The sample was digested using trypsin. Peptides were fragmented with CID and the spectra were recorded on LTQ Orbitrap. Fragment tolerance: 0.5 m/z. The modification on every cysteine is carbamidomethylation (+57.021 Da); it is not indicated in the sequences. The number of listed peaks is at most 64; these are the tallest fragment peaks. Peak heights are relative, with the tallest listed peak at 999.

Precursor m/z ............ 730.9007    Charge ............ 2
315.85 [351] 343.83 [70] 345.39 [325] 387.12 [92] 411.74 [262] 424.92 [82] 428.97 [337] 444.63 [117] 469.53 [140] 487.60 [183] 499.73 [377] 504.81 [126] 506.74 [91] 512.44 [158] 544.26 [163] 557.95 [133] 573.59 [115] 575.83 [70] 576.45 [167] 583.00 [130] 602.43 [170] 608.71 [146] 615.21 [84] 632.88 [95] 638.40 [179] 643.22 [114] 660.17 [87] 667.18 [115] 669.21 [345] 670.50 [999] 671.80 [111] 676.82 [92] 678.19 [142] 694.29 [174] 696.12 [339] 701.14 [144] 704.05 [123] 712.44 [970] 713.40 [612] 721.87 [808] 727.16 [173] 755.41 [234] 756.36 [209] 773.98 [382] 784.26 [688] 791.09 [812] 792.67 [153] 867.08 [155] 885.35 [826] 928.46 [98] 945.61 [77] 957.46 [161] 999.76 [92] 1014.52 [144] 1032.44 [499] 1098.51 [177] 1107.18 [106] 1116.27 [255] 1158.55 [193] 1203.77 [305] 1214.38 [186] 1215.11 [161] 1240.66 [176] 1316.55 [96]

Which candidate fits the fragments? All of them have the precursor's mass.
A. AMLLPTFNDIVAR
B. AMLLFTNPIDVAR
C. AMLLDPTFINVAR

B. Matched b and y ions per candidate: 8 for A, 11 for B and 7 for C.

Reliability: very high, 99%
Fragment matches:
mz,ion
670.50,y6
885.35,y8
791.09,b7
721.87,parent-H2O^2
784.26,y7
1032.44,y9
315.85,b3
428.97,b4
1116.27,b10
1098.51,b10-H2O